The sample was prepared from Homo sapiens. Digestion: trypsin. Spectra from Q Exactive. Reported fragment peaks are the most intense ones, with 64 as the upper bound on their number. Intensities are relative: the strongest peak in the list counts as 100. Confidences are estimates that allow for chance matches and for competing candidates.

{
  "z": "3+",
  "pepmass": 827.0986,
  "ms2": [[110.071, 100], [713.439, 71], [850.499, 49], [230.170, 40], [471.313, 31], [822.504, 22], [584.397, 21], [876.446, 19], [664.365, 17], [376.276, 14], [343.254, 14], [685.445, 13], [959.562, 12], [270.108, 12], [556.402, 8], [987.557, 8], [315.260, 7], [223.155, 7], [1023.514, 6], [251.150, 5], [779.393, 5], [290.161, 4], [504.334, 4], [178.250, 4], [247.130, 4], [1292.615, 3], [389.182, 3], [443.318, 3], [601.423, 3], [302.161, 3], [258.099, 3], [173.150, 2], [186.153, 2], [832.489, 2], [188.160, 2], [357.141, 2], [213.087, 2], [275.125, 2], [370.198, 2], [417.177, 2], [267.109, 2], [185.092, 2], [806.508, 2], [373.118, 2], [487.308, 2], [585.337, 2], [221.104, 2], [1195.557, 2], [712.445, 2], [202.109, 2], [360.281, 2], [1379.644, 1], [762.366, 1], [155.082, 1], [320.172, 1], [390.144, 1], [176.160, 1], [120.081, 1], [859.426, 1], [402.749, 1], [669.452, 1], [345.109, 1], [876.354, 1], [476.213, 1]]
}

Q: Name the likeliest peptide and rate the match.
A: [+229.1629]-IQLEHHISPGDFPDC[+57.0215]QK[+229.1629] 0.99

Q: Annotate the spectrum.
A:
* 110.071 = imm H
* 713.439 = b4
* 850.499 = b5
* 230.170 = whole tag
* 471.313 = b2
* 822.504 = a5
* 584.397 = b3
* 876.446 = y5
* 664.365 = y3
* 376.276 = y1
* 343.254 = b1
* 685.445 = a4
* 959.562 = a6
* 270.108 = internal PGD
* 556.402 = a3
* 987.557 = b6
* 315.260 = a1
* 223.155 = internal HI-CO
* 1023.514 = y6
* 251.150 = internal HI
* 779.393 = y4
* 504.334 = y2
* 247.130 = internal HH-CO
* 1292.615 = y9
* 443.318 = a2
* 832.489 = b5-H2O
* 357.141 = internal SPGD
* 213.087 = internal PD
* 275.125 = internal HH
* 417.177 = internal PGDF
* 267.109 = internal EH
* 185.092 = internal SP
* 373.118 = internal PDC[+57.0215]
* 487.308 = y2-NH3
* 585.337 = b8-H2O²⁺
* 1195.557 = y8
* 1379.644 = y10
* 762.366 = y4-NH3
* 155.082 = internal PG
* 120.081 = imm F
* 859.426 = y5-NH3

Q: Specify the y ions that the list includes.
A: y1, y2, y3, y4, y5, y6, y8, y9 and y10.